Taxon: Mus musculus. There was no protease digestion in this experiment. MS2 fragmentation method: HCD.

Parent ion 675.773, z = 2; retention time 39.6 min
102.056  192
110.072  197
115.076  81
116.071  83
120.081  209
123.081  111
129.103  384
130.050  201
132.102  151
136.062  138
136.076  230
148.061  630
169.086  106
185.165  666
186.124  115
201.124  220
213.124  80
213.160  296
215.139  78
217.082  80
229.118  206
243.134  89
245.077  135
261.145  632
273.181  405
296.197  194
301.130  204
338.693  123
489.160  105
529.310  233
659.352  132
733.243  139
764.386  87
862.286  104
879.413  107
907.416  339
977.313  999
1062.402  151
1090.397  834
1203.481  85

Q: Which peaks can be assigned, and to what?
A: 102.056 is immonium E; 110.072 is immonium H; 130.050 is y1-H2O; 136.076 is immonium Y; 148.061 is y1; 201.124 is int DL-CO; 217.082 is int DE-CO; 229.118 is int DL; 243.134 is y2-H2O; 245.077 is int DE; 261.145 is y2; 301.130 is b2; 489.160 is b8(2+); 733.243 is b6; 862.286 is b7; 977.313 is b8; 1062.402 is a9; 1090.397 is b9; 1203.481 is b10

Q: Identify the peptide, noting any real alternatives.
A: YHDDSDEDLLE - 99%

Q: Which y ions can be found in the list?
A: y1 and y2.